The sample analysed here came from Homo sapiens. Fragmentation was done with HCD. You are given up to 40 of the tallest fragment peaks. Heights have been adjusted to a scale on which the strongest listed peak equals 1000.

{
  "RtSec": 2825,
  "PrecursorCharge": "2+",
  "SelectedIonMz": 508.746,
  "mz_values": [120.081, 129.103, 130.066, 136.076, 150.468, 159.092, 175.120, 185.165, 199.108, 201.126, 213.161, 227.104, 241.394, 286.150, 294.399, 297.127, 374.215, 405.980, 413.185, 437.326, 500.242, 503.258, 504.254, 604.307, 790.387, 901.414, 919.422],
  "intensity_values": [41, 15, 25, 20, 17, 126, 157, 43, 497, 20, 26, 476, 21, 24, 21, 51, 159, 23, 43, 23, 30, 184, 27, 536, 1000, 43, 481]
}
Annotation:
| m/z | ion |
|---|---|
| 175.120 | y1 +R |
| 374.215 | y3 +AQ |
| 503.258 | y4 +E |
| 604.307 | y5 +T |
| 790.387 | y6 +W |
| 919.422 | y7 +E |
| 227.104 | b2 +PE |
| 413.185 | b3 +W |
| 286.150 | y2-NH3 |
| 901.414 | y7-H2O |
| 199.108 | a2 |
| 159.092 | imm. W |
What it could be:
- PEWTEAQR - high
Chemical formula: C44H65N13O15
Organism: Homo sapiens
Precursor neutral mass: 1015.477 Da